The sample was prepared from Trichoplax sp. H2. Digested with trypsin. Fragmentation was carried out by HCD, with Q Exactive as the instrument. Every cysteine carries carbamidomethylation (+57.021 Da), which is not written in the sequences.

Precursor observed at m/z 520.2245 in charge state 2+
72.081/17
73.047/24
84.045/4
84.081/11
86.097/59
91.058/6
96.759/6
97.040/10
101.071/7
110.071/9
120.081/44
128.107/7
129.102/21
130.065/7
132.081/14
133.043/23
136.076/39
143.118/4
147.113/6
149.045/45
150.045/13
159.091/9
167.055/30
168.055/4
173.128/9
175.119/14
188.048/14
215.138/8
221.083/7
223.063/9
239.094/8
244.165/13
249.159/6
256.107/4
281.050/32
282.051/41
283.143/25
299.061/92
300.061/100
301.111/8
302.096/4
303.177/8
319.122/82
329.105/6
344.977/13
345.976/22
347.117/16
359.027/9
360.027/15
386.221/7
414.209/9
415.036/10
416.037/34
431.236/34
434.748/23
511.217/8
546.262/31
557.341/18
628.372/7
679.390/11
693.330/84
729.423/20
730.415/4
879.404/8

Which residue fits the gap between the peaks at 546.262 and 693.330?
Observed difference: 147.068. Matching residue: phenylalanine (F). Residue mass: 147.068.

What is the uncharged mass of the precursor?
1038.434 Da, where the mass equals 2 times (m/z − 1.00728).

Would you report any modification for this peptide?
No, none to report.

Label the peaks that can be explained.
y1 +R (175.119), y3 +AG (303.177), y4 +Q (431.236), y5 +D (546.262), y6 +F (693.330), y7 +W (879.404), b2 +CW (347.117), y4-NH3 (414.209), b2-H2O (329.105), a1 (133.043), a2 (319.122), parent-H2O²⁺ (511.217), Q-NH3 immonium (84.045), Q immonium (101.071), F immonium (120.081), W immonium (159.091)

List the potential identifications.
CWFDQAGR - very strong, 99%

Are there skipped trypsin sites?
There are none.

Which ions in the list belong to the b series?
b2.